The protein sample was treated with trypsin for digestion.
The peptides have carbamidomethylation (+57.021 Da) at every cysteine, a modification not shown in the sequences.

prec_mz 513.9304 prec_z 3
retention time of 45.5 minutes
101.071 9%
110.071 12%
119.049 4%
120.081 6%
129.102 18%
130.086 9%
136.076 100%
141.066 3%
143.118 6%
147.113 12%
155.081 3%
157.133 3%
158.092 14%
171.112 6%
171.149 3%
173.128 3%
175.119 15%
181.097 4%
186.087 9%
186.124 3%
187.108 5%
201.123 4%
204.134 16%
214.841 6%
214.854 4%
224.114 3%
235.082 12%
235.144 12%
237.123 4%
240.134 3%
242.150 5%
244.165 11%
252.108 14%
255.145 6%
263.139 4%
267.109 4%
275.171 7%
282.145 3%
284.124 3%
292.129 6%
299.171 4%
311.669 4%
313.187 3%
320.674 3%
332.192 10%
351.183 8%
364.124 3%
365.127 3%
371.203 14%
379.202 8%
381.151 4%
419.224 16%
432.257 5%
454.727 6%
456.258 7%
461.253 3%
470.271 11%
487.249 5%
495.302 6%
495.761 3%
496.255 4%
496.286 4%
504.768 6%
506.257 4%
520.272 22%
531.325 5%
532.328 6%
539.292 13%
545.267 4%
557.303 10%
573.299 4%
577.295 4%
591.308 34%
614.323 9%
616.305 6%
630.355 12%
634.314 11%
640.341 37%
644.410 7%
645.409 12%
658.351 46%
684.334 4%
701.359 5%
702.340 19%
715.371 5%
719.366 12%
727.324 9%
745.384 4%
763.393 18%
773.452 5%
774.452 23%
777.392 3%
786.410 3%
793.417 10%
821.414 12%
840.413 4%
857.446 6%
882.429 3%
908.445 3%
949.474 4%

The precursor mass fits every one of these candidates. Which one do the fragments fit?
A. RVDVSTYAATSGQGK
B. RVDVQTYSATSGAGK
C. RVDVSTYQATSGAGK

Option C. Matched b and y ions stand at 11 for A, 10 for B and 15 for C.

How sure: 0.99
Assigned peaks: 147.11 (y1), 204.13 (y2), 275.17 (y3), 332.19 (y4), 419.22 (y5), 520.27 (y6), 591.31 (y7), 719.37 (y8), 882.43 (y9), 371.20 (b3), 470.27 (b4), 557.30 (b5), 658.35 (b6), 821.41 (b7), 949.47 (b8), 129.10 (y1-H2O), 130.09 (y1-NH3), 186.12 (y2-H2O), 187.11 (y2-NH3), 573.30 (y7-H2O), 701.36 (y8-H2O), 702.34 (y8-NH3), 351.18 (y8-H2O++), 120.08 (b2-NH3++), 539.29 (b5-H2O), 640.34 (b6-H2O), 320.67 (b6-H2O++), 630.36 (a6), 793.42 (a7), 186.09 (int GAG), 292.13 (int YQ), 101.07 (imm Q), 136.08 (imm Y)